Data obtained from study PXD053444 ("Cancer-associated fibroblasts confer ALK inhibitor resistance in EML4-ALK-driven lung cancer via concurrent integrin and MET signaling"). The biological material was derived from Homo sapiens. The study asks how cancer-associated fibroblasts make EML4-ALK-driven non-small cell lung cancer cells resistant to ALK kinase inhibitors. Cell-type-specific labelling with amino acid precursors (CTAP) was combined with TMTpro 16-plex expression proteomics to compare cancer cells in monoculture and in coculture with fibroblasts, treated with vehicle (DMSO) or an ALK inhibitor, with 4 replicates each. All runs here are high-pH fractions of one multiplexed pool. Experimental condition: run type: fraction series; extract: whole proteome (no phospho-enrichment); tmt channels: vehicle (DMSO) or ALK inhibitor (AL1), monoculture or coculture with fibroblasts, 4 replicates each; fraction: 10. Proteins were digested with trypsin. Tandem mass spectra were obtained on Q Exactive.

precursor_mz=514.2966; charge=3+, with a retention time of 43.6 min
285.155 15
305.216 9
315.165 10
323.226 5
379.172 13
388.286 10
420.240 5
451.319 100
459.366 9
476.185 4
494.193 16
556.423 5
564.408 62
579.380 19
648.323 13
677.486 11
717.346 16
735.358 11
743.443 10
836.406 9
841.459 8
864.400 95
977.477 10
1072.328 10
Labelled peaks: y1 = 451.319, y2 = 564.408, y3 = 677.486, b1 = 420.240, b4 = 648.323, b5 = 735.358, b6 = 864.400, b7 = 977.477, b5-H2O = 717.346, a6 = 836.406, tag ion = 305.216
Suggested sequence: (tmtpro)-DNGGSEILK(tmtpro) (99%)
Molecular formula: C54[13C]14H115N13[15N]4O22
Precursor mass error: -4.8 ppm
Matched intensity: 72%
Backbone bonds with an ion: 6 of 8
From protein: Fibronectin type III domain-containing protein 3B (FNDC3B, Q53EP0)
Organism: Homo sapiens
Measured neutral mass: 1539.868 Da
Residues whose order the peaks leave open: N2-G4